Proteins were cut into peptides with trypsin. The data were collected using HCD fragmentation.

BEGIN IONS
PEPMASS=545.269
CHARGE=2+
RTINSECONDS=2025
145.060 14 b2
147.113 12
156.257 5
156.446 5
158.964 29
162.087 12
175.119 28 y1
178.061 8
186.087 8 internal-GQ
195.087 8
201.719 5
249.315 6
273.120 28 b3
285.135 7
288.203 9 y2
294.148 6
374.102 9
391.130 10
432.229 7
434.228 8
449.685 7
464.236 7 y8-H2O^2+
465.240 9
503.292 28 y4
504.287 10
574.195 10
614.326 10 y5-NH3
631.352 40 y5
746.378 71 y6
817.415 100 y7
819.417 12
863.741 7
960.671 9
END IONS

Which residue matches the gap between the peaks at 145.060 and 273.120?
The residue mass of glutamine (Q) is 128.059, which matches the gap of 128.060.

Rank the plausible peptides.
SGQADQSQIR
Certainty: 99%

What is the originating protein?
Uncharacterized protein (Bd0523, Q6MQE7, Bdellovibrio bacteriovorus), residues 42 to 51.

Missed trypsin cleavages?
It has none.

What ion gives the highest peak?
For m/z 817.415, the assignment is y7: the last 7 residues (ADQSQIR), charge 1+.

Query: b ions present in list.
b2 and b3.